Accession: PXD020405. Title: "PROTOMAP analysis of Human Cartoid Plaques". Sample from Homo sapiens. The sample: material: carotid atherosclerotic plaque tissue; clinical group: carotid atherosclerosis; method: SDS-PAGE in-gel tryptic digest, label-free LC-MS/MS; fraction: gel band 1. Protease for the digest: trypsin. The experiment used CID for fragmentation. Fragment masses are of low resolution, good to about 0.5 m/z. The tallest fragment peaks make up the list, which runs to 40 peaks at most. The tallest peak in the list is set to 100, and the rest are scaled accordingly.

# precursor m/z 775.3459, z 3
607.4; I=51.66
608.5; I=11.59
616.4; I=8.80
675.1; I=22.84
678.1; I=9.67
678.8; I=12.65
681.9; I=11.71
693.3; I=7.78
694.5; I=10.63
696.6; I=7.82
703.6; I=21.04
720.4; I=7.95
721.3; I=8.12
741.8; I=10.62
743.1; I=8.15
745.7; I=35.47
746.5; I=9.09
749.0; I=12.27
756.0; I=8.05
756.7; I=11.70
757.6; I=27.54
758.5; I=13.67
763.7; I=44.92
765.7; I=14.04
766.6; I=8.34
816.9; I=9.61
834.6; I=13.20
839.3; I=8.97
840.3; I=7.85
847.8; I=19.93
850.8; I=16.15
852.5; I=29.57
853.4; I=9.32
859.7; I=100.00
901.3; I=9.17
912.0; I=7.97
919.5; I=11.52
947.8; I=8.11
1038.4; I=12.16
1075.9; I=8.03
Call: C(+57.02)AAGATNVC(+71.04)GPGTC(+57.02)VNLPDGYR, probability 35%
Peak assignments:
607.4 y5+
608.5 y5+ M+1
616.4 b13++
675.1 y12++
696.6 b14++
703.6 y13++
720.4 y6+
745.7 b15++ or b8+
834.6 y7+
859.7 b17++
919.5 b9+
947.8 y17++
1075.9 b21++